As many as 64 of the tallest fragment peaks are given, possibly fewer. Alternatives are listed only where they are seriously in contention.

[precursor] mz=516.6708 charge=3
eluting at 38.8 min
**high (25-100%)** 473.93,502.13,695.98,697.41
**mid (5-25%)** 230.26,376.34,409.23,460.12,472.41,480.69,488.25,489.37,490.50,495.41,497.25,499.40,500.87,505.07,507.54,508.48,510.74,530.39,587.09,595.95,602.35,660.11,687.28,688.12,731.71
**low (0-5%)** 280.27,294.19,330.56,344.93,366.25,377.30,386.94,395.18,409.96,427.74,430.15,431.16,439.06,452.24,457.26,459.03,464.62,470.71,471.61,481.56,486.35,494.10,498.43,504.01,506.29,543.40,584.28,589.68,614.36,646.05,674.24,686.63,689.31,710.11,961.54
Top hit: (tmt)-K(tmt)TEELLK(tmt) (toss-up) / (tmt)-K(tmt)TEEIIK(tmt) (toss-up)
Mass alone cannot separate the I and L versions.
Neutral mass: 1546.991 Da
Matched peaks for the first candidate: {"366.25": "y4++", "376.34": "y1+", "377.30": "y1+ isotope", "409.23": "b3++", "473.93": "b4++", "489.37": "y2+", "510.74": "parent-H2O+++", "530.39": "b5++", "587.09": "b6++", "602.35": "y3+", "961.54": "y6+"}

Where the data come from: organism=Homo sapiens. The sample: run type: fraction series; material: hiPSC-derived pancreatic endocrine cells and adult pancreatic islets (mixed in TMT pool); extract: basic pH reversed-phase peptide fraction. Protein digestion was performed with trypsin. Precursors were fragmented using CID; instrument: Orbitrap Fusion. Fragments were measured at unit resolution, so match them within 0.5 m/z.